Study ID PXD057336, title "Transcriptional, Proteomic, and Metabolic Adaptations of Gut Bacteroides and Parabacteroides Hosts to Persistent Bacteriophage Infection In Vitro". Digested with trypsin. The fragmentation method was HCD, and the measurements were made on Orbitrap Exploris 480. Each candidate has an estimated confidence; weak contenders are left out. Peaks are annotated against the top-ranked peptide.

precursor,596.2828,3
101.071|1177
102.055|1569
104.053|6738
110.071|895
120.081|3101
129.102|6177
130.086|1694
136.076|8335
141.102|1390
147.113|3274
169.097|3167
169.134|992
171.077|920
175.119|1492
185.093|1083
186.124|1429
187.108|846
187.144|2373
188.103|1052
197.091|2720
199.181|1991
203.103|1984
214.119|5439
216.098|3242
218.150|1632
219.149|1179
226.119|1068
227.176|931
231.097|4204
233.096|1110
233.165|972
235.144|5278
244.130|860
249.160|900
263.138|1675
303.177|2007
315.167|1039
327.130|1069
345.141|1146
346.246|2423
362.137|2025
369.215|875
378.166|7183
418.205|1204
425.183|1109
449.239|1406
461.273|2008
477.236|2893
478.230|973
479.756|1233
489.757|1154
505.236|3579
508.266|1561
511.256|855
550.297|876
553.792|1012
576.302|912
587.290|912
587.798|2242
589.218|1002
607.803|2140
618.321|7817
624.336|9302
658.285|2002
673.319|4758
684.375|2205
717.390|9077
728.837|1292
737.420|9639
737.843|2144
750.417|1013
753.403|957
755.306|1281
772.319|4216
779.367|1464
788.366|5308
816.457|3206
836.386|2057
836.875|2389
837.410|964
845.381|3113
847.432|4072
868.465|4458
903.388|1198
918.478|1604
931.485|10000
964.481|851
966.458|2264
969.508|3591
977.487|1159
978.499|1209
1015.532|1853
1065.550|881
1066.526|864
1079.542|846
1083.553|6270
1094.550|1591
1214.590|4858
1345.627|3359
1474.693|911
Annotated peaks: 147.113: y1 +K; 684.375: y5; 847.432: y6 +Y; 918.478: y7 +A; 1015.532: y8 +P; 508.266: y8++; 658.285: b6; 772.319: b7 +N; 129.102: y1-H2O; 130.086: y1-NH3; 226.119: b2-NH3; 171.077: b3-NH3++; 755.306: b7-NH3; 120.081: Imm-F; 136.076: Imm-Y
Candidate sequences:
- KNDANDNPAYFNYIK (0.90)
Calculated monoisotopic mass: 1785.8322 Da
Explained intensity: 17%
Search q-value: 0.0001
Observed mass: 1785.827 Da
Order not fixed by the main ion series: K1-D6, F11-I14
Likely also present: VNTEMMNTMIYDKAK, charge 3, m/z 596.95; its peaks: 214.119: b2; 218.150: y2; 315.167: b3; 346.246: y3; 461.273: y4; 624.336: y5; 737.420: y6; 868.465: y7; 969.508: y8; 1083.553: y9; 1214.590: y10; 1345.627: y11